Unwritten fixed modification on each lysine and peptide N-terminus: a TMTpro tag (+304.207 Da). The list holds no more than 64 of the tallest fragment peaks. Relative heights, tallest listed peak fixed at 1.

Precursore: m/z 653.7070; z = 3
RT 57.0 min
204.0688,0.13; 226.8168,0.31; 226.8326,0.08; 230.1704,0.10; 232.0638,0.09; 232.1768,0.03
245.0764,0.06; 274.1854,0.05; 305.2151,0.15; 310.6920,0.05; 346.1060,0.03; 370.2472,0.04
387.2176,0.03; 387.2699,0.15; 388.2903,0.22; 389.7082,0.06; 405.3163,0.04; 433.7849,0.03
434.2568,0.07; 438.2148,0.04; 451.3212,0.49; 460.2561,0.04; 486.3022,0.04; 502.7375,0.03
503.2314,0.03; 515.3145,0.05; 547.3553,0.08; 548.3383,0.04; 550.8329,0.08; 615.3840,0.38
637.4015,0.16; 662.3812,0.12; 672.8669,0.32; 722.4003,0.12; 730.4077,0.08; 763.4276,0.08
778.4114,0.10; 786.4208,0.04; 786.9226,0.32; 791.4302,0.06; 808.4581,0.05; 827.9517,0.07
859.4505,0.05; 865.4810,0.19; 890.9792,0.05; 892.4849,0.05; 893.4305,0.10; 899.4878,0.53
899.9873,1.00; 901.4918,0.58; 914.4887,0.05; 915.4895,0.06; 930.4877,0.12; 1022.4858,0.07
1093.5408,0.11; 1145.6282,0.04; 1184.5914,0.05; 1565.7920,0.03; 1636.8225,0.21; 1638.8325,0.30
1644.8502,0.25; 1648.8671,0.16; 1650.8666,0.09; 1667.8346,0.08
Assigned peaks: 274.1854 y2+ | 387.2699 y3+ | 615.3840 y5+ | 730.4077 y6+ | 859.4505 y7+ | 930.4877 y8+ | 1093.5408 y9+ | 763.4276 y10++ | 434.2568 b1+ | 433.7849 b2++ | 515.3145 b3++ | 550.8329 b4++ | 672.8669 b6++ | 722.4003 b7++ | 786.9226 b8++ | 370.2472 y3-NH3+ | 778.4114 b8-NH3++ | 305.2151 tag ion
ID: EKYAEDVEIVR
Probability correct: 99%
Calculated mass: 1958.0970 Da
Share of listed intensity explained: 26%
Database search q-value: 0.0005
From protein: Putative glycosyltransferase (Bd1696, Q6MMD9)
Precursor neutral mass: 1958.099 Da

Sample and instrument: This sample is of Bdellovibrio bacteriovorus HD100 origin. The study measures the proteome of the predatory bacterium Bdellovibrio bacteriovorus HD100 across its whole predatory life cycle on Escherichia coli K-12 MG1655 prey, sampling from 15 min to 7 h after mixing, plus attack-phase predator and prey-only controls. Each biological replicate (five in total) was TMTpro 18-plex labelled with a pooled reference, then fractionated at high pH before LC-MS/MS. Recorded for this sample: strain: HD100 and K-12 MG1655; material: cell pellet; genotype: wild type; medium: Ca/HEPES buffer. The proteins underwent trypsin digestion. MS used: Orbitrap Fusion Lumos.